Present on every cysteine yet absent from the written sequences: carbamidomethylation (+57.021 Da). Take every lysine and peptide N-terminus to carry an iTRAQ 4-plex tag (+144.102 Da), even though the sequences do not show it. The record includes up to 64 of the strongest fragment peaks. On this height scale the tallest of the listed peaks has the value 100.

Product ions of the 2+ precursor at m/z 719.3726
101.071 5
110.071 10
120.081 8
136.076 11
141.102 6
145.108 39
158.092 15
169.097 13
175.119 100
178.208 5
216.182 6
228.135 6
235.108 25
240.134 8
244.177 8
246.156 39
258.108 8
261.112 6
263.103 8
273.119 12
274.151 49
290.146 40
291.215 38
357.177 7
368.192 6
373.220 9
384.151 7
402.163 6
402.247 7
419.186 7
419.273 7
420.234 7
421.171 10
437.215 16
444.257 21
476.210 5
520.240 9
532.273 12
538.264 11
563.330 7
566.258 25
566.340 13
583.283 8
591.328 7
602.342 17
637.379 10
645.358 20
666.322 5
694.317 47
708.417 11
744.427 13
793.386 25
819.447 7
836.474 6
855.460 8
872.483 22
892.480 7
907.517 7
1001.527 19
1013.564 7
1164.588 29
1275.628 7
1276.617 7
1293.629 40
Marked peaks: 175.119 -> y1, 290.146 -> y2, 419.186 -> y3, 532.273 -> y4, 645.358 -> y5, 744.427 -> y6, 872.483 -> y7, 1001.527 -> y8, 1164.588 -> y9, 274.151 -> b1, 437.215 -> b2, 566.258 -> b3, 694.317 -> b4, 793.386 -> b5, 158.092 -> y1-NH3, 273.119 -> y2-NH3, 402.163 -> y3-NH3, 855.460 -> y7-NH3, 246.156 -> a1, 538.264 -> a3, 666.322 -> a4, 228.135 -> internal QV, 258.108 -> internal EQ, 357.177 -> internal EQV, 421.171 -> internal YEQ, 520.240 -> internal YEQV, 101.071 -> Imm-Q, 136.076 -> Imm-Y, 145.108 -> whole tag
Candidate peptides:
1. EYEQVIIEDR: secure
PTMs: only the fixed ones
Elemental formula: C60[13C]3H100N15[15N]O22
Calculated mass: 1436.7269 Da
Intensity explained: 62%
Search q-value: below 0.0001
Source protein: Dynein regulatory complex protein 9 (Iqcg, Q80W32)

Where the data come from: The sample analysed here came from Mus musculus. Recorded for this sample: material: sperm; itraq mix: Cmtm4 knockout and wild type. For digestion, trypsin was used. Spectra from Q Exactive.